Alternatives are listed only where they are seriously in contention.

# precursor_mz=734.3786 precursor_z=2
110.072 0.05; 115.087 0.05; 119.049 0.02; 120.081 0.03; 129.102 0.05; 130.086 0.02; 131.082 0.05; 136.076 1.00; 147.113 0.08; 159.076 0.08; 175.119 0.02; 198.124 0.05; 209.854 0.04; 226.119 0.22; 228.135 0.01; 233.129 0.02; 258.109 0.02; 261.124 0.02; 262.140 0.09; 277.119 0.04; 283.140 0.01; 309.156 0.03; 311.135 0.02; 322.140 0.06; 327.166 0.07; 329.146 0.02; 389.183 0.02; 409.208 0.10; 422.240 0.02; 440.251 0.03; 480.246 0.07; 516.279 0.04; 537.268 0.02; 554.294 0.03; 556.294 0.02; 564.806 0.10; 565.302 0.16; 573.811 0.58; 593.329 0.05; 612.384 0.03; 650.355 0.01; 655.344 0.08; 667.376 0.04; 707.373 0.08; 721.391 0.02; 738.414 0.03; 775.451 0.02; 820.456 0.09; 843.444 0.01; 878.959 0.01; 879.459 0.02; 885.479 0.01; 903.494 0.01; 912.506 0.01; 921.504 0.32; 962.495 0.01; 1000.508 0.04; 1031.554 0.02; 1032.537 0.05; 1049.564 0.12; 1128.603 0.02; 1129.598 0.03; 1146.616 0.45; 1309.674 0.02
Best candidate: SAYPQTLNLAFDK
How sure: 0.99
Monoisotopic mass: 1466.7405 Da | Mass error: +1.4 ppm | Matched intensity: 88% | Backbone bonds with an ion: 11 of 12 | Organism: Cupriavidus necator | Measured neutral mass: 1466.743 Da
Interpreted peaks: 136.076 is Y immonium, 573.811 is y10^2, 1146.616 is y10, 921.504 is y8, 226.119 is int. PQ, 565.302 is y10-NH3^2, 1049.564 is y9, 564.806 is y10-H2O^2, 409.208 is y3, 820.456 is y7, 262.140 is y2, 147.113 is y1, 707.373 is y6, 655.344 is y11^2, 159.076 is b2, 327.166 is int. PQT, 480.246 is y4, 322.140 is b3, 198.124 is int. PQ-CO, 131.082 is a2, 1032.537 is y9-NH3, 593.329 is y5, 129.102 is y1-H2O, 667.376 is int. PQTLNL, 516.279 is y9-H2O^2, 120.081 is F immonium, 309.156 is int. PQT-H2O, 1129.598 is y10-NH3, 440.251 is int. PQTL, 554.294 is int. PQTLN, 130.086 is y1-NH3, 233.129 is int. YP-CO, 261.124 is int. YP, 1031.554 is y9-H2O, 1309.674 is y11, 1128.603 is y10-H2O, 389.183 is int. YPQ, 228.135 is int. LN, 903.494 is y8-H2O
Probable co-eluting peptide: EGAALAFAHGFNVHYGAVIPR (3+, m/z 733.05): 175.119 is y1, 258.109 is b3, 329.146 is b4, 612.384 is y6, 775.451 is y7, 912.506 is y8

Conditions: Sample species: Cupriavidus necator H16. Bead-beating lysis in urea/TEAB, DTT reduction, chloroacetamide alkylation, Lys-C and trypsin digestion, SPE cleanup; nanoLC C18 (50 cm) 90 min gradient on Q Exactive HF, data-dependent top-8 acquisition, label-free. Conditions of this sample: strain: H16 (DSM 428); genome: GCA_000009285.2; material: whole cells; setting: chemostat steady state; medium: minimal medium, ammonium limitation (fructose carbon source); dilution rate: 0.20 per hour. The peptides come from proteins digested with trypsin. Precursors were fragmented using HCD; instrument: Q Exactive HF.